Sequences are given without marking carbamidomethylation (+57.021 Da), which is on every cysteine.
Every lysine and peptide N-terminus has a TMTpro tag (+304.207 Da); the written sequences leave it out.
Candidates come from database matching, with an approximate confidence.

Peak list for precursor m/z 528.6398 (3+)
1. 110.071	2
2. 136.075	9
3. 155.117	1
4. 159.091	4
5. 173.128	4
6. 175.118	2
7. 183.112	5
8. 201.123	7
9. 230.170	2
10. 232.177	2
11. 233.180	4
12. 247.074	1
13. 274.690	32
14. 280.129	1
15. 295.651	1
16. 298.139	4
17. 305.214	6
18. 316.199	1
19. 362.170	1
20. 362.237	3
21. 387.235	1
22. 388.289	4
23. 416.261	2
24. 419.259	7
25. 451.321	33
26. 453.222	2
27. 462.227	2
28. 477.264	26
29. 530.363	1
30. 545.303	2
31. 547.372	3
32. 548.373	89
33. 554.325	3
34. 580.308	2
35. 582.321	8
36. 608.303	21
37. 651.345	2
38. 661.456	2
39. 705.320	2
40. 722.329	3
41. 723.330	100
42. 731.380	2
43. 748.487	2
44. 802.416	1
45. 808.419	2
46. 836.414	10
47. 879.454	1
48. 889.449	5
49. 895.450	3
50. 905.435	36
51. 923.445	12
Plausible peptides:
1. GDMDISLPK [90%]
Modified residues: only the fixed ones | Monoisotopic mass: 1582.8886 Da | Bond coverage: 8 of 8 | From protein: Neuroblast differentiation-associated protein AHNAK (AHNAK, Q09666) | Location: 4609-4617 | Observed mass: 1582.898 Da | Stretches of unproven order: none
What each peak is: y1 (451.32); y2 (548.37); y2(2+) (274.69); y3 (661.46); y4 (748.49); y7(2+) (554.33); b1 (362.24); b2 (477.26); b3 (608.30); b4 (723.33); b5 (836.41); b6 (923.45); y2-H2O (530.36); b4-H2O (705.32); b6-H2O (905.44); a3 (580.31); a5 (808.42); a6 (895.45); IS-CO internal (173.13); IS-H2O internal (183.11); IS internal (201.12); DM internal (247.07); whole tag (305.21)

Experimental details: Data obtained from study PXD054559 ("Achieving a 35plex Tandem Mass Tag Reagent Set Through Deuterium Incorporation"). This one is from Homo sapiens. Recorded for this sample: material: cells. The proteins had been digested by trypsin. Spectra were acquired by HCD fragmentation.